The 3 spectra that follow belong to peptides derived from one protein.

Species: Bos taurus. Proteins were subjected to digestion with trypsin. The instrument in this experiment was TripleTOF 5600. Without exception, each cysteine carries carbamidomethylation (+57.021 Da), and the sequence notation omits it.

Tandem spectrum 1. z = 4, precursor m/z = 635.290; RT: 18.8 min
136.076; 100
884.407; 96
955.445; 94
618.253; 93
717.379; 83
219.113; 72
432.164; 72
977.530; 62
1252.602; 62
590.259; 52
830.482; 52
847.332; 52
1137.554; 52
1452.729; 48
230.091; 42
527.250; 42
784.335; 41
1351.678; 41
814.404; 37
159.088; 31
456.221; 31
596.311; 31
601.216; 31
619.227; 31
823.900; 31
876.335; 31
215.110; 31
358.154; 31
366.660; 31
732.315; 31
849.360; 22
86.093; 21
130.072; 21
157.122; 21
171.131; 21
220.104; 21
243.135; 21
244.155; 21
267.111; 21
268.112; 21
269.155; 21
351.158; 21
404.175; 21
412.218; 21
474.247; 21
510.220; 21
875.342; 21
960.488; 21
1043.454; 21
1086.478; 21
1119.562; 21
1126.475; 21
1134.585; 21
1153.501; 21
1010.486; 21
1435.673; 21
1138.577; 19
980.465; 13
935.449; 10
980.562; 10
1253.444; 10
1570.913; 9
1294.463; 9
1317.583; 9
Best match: CDRWPCPNTVDCFISRPTEK, probability 99%
Fragment annotation: b5++ (358.154); a3 (404.175); PNTV internal (412.218); b3 (432.164); y4 (474.247); PNTVD internal (527.250); b4-NH3 (601.216); b4 (618.253); y6 (717.379); y14-NH3++ (823.900); y7 (830.482); a6 (847.332); b6 (875.342); y8 (977.530); y9-H2O (1119.562); y9 (1137.554); y10 (1252.602); y11 (1351.678); y12-NH3 (1435.673); y12 (1452.729)

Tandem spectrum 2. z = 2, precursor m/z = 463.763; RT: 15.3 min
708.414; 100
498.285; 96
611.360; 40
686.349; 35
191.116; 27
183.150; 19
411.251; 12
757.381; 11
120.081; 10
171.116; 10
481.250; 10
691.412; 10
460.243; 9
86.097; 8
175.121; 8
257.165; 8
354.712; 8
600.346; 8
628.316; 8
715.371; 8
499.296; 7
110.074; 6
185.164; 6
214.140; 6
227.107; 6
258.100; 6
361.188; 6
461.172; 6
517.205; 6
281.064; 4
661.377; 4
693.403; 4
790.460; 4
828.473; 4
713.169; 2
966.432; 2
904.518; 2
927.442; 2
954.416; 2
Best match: AFPISHVR, probability 99%
Fragment annotation: L/I immonium (86.097); H immonium (110.074); F immonium (120.081); y1 (175.121); a2 (191.116); y2-NH3 (257.165); y6++ (354.712); y3 (411.251); y4-NH3 (481.250); y4 (498.285); y5 (611.360); y6 (708.414)

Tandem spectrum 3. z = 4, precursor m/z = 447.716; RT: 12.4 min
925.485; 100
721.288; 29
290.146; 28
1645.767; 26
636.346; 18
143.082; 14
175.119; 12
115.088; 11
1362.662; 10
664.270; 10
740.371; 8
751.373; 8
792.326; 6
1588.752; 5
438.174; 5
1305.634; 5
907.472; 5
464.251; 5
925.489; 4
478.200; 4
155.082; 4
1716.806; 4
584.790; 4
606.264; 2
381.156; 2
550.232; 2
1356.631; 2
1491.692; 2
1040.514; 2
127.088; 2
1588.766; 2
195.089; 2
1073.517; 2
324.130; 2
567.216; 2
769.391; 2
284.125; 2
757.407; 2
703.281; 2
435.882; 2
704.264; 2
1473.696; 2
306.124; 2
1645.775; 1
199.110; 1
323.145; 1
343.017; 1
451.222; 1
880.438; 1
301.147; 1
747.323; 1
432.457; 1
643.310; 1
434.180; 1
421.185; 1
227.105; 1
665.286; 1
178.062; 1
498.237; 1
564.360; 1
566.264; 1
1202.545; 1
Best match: AAGPEGHQDPAPVRDDR, probability 99%
Fragment annotation: a2 (115.088); GP-CO internal (127.088); b2 (143.082); GP internal (155.082); y1 (175.119); GH internal (195.089); PE-CO internal (199.110); PE internal (227.105); GPE internal (284.125); y2 (290.146); GHQ internal (323.145); EGH internal (324.130); PEGH internal (421.185); y11+++ (435.882); GHQD internal (438.174); y10++ (584.790); PAPVRD internal (636.346); y5-NH3 (643.310); PEGHQD internal (664.270); y6-NH3 (740.371); y8-H2O (907.472); y8 (925.485); y9 (1040.514); y11 (1305.634); y12 (1362.662); y13-H2O (1473.696); y13 (1491.692); y14 (1588.752); y15 (1645.767); y16 (1716.806)

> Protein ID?
Gap junction alpha-3 protein (GJA3, P41987).

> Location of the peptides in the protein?
AFPISHVR (69-76), AAGPEGHQDPAPVRDDR (116-132), CDRWPCPNTVDCFISRPTEK (177-196).

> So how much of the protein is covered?
Coverage = 45/407 residues = 11%.